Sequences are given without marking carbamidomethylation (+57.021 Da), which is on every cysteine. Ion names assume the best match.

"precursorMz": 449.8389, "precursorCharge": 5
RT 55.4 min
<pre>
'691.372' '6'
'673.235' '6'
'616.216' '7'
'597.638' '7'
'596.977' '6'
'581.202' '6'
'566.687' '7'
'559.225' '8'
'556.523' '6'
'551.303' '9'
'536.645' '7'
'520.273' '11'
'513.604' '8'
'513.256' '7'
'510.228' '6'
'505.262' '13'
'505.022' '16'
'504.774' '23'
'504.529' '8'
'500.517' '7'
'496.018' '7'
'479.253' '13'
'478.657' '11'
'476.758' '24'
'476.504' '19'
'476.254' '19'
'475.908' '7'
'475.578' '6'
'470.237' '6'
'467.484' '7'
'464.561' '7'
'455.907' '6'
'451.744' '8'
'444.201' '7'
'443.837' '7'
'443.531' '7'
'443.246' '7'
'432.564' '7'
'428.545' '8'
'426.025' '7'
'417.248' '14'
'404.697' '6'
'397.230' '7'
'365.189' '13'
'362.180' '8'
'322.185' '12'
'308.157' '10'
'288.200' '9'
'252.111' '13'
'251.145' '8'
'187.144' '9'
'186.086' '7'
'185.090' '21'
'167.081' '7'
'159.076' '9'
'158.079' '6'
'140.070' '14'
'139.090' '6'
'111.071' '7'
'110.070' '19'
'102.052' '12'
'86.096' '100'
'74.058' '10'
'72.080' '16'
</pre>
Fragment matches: y2 +IR at 288.200 | y3 +E at 417.248 | y11+++ at 432.564 | y12+++ +E at 475.578 | immonium L/I at 86.096 | immonium H at 110.070
Ranked matches: {"ETINHLLEKEDGIQHAEIR": "uncertain"}
Measured neutral mass: 2244.158 Da

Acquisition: The biological material was derived from Haloferax mediterranei ATCC 33500. Conditions of this sample: strain: R-4 (ATCC 33500); material: membrane fraction (detergent micelles); genotype: wild type; treatment: anaerobic with 50 mM nitrate (denitrifying); time: 6 days anaerobic incubation; medium: 20% salt water with 0.5% yeast extract; extract: Triton X-100 solubilised membrane proteins; method: reversed-phase peptide LC, positive ESI QTOF, Auto MS/MS. Digestion enzyme: trypsin. Peptide fragmentation: CID.